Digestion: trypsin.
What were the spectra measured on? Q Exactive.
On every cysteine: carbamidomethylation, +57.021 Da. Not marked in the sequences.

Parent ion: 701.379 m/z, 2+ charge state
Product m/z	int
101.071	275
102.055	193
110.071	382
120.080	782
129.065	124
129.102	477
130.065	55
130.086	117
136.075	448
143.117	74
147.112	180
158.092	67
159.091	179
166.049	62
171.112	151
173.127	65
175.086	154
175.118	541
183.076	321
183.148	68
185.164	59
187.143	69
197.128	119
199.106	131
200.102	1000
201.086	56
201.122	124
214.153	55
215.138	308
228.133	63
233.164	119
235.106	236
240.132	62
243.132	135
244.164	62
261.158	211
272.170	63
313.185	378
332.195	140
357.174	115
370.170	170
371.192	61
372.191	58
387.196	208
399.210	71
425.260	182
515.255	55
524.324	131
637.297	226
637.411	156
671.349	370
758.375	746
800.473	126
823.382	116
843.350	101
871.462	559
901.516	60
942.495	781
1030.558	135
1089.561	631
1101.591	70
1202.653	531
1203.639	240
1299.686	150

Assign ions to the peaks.
y1 +R: 175.12
y3 +PD: 387.20
y4 +Q: 515.26
y6 +GV: 671.35
y7 +S: 758.38
y8 +L: 871.46
y9 +A: 942.50
y10 +F: 1089.56
y11 +L: 1202.65
b2 +AQ: 200.10
b3 +L: 313.19
y1-NH3: 158.09
y3-NH3: 370.17
b2-NH3: 183.08
LS-CO internal: 173.13
LS internal: 201.12
VQ internal: 228.13
LF-CO internal: 233.16
LF internal: 261.16
LFA internal: 332.20
Imm-Q: 101.07
Imm-F: 120.08

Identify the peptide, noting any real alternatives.
AQLFALSGVQPDR
Conf.: 99%

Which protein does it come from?
Ubiquitin carboxyl-terminal hydrolase (MEDL_25581, A0A8S3RPP2), residues 31 to 43.